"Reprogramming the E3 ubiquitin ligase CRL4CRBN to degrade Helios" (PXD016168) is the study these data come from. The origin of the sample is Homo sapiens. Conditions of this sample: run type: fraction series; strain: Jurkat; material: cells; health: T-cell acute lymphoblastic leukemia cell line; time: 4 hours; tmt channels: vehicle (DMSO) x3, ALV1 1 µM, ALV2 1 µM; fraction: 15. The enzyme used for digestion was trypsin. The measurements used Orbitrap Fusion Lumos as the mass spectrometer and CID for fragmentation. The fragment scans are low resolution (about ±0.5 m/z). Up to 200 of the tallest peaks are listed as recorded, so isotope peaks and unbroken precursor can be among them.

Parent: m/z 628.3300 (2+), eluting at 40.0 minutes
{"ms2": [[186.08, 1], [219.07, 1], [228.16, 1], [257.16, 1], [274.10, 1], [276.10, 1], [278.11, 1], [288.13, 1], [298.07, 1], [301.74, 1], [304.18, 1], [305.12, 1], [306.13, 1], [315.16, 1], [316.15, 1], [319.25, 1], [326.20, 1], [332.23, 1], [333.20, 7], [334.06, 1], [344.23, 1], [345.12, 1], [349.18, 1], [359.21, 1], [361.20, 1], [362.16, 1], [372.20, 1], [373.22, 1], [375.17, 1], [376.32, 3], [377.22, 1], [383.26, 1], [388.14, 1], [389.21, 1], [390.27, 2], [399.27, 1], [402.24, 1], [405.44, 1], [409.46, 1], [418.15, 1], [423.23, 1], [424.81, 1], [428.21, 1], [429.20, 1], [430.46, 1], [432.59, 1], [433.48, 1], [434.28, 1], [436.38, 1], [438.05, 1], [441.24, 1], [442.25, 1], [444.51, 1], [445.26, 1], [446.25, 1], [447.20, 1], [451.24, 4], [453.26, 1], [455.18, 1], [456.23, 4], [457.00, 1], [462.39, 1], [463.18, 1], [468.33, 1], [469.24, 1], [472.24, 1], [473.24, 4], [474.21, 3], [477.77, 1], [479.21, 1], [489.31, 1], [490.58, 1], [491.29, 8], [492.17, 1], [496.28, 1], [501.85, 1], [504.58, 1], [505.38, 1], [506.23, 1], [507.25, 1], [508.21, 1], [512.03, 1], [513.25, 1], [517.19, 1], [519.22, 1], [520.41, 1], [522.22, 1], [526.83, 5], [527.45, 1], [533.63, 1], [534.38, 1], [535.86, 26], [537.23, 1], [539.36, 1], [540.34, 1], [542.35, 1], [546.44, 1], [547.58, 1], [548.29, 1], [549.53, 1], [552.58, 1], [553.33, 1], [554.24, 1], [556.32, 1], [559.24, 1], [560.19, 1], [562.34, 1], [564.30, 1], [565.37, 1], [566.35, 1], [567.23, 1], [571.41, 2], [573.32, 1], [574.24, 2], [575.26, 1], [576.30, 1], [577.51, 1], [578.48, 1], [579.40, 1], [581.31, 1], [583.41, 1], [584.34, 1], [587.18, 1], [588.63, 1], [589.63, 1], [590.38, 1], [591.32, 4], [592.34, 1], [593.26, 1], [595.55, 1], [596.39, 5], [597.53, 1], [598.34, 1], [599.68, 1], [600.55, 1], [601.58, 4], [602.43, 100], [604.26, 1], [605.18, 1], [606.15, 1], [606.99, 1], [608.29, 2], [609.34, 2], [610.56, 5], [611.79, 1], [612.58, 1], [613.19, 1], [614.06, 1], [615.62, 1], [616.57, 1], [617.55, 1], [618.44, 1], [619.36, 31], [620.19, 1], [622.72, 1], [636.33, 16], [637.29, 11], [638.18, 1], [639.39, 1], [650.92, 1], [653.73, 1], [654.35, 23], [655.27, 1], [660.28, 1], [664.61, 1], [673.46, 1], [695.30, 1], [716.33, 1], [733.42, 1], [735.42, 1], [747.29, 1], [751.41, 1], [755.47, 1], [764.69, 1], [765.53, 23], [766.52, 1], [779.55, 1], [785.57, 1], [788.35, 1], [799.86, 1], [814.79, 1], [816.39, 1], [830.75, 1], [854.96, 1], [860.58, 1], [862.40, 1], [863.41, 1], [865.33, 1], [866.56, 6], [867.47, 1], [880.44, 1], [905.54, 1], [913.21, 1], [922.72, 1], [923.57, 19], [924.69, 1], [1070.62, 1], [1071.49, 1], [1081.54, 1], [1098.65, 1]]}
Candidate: NAFGTYPEK[TMT6plex]
Reliability: confident
Modified residues: a TMT 6/10/11-plex tag on K9 | Elemental formula: C55[13C]4H87N12[15N]O17 | Calculated monoisotopic mass: 1254.6447 Da | Error: +0.6 ppm | Source protein: Transcription factor 7 (TCF7, P36402) | Organism: Homo sapiens | Precursor neutral mass: 1254.645 Da
Marked peaks:
  333.20 b3
  376.32 y1
  377.22 y1+i
  473.24 b5-H2O
  491.29 b5
  492.17 b5+i
  526.83 y7-H2O²⁺
  535.86 y7²⁺
  602.43 y3
  619.36 p-H2O²⁺
  636.33 b6-H2O
  654.35 b6
  655.27 b6+i
  765.53 y4
  766.52 y4+i
  866.56 y5
  867.47 y5+i
  923.57 y6
  924.69 y6+i